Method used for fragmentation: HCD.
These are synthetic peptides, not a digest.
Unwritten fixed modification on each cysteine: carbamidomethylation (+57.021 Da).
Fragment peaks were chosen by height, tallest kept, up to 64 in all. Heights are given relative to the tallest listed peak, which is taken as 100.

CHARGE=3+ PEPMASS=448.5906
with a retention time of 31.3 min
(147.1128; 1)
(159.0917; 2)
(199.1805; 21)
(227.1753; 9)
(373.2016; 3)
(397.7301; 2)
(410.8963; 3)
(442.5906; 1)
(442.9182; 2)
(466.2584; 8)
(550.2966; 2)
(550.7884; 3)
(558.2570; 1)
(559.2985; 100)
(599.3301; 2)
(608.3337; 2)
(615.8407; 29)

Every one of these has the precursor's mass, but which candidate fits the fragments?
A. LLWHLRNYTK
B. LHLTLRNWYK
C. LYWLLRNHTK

Choice A, LLWHLRNYTK.

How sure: 0.99
Labelled peaks: 147.1128 is y1, 159.0917 is imm. W, 199.1805 is a2, 227.1753 is b2, 373.2016 is y8 3+, 397.7301 is y6 2+, 410.8963 is y9 3+, 442.5906 is parent-H2O 3+, 442.9182 is parent-NH3 3+, 466.2584 is y7 2+, 550.2966 is y8-H2O 2+, 550.7884 is y8-NH3 2+, 559.2985 is y8 2+, 599.3301 is b9 2+, 615.8407 is y9 2+